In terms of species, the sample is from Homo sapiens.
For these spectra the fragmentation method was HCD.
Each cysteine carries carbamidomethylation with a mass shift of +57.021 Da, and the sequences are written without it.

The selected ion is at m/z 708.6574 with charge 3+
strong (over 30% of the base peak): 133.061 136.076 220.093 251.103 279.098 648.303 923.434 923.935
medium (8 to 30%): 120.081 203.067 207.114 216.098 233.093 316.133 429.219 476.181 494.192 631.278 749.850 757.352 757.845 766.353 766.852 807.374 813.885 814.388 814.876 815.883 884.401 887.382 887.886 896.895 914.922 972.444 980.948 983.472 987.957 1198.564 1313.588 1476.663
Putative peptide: YDSQVAEENRFHPSMLSN
Probability correct: 90%
Modified residues: none
Calculated monoisotopic mass: 2122.9378 Da
Share of listed intensity explained: 80%
From protein: mRNA-capping enzyme (RNGTT, O60942)
Position in protein: 35-52
Precursor neutral mass: 2122.950 Da
Stretches of unproven order: S3-Q4, A6-H12, P13-L16
Fragment matches:
m/z 133.061: y1
m/z 220.093: y2
m/z 648.303: y6
m/z 766.353: y13^2+
m/z 815.883: y14^2+
m/z 923.434: y16^2+
m/z 980.948: y17^2+
m/z 279.098: b2
m/z 494.192: b4
m/z 1476.663: b12
m/z 203.067: y2-17
m/z 631.278: y6-17
m/z 757.352: y13-18^2+
m/z 757.845: y13-17^2+
m/z 807.374: y14-17^2+
m/z 914.922: y16-17^2+
m/z 972.444: y17-17^2+
m/z 476.181: b4-18
m/z 887.382: b15-18^2+
m/z 887.886: b15-17^2+
m/z 251.103: a2
m/z 216.098: int(SQ)
m/z 316.133: int(PSM)
m/z 429.219: int(PSML)
m/z 120.081: imm F
m/z 136.076: imm Y
m/z 766.852: y13^2+ isotope
m/z 923.935: y16^2+ isotope